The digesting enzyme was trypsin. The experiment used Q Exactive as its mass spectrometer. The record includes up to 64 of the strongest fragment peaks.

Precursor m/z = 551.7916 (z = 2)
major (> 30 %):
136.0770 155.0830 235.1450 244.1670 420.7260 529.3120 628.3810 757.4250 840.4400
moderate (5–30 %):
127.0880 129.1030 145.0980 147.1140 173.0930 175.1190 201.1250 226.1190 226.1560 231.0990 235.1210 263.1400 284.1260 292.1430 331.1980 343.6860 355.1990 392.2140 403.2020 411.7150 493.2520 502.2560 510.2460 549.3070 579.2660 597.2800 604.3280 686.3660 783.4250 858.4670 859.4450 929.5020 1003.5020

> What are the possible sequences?
VYGPHFASPK, 0.99

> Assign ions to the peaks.
127.0880 internal GP-CO, 129.1030 y(1)-H2O, 136.0770 Imm-Y, 147.1140 y(1), 155.0830 internal GP, 226.1560 y(2)-H2O, 235.1210 internal PH, 235.1450 a(2), 244.1670 y(2), 263.1400 b(2), 292.1430 internal GPH, 331.1980 y(3), 343.6860 y(6)++, 392.2140 y(7)++, 403.2020 internal FASP, 411.7150 y(8)-H2O++, 420.7260 y(8)++, 493.2520 y(9)-H2O++, 502.2560 y(9)++, 549.3070 y(5), 686.3660 y(6), 783.4250 y(7), 840.4400 y(8), 1003.5020 y(9)

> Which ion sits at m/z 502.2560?
Identity of m/z 502.2560: y(9)++ - the last 9 residues (YGPHFASPK), charge 2+.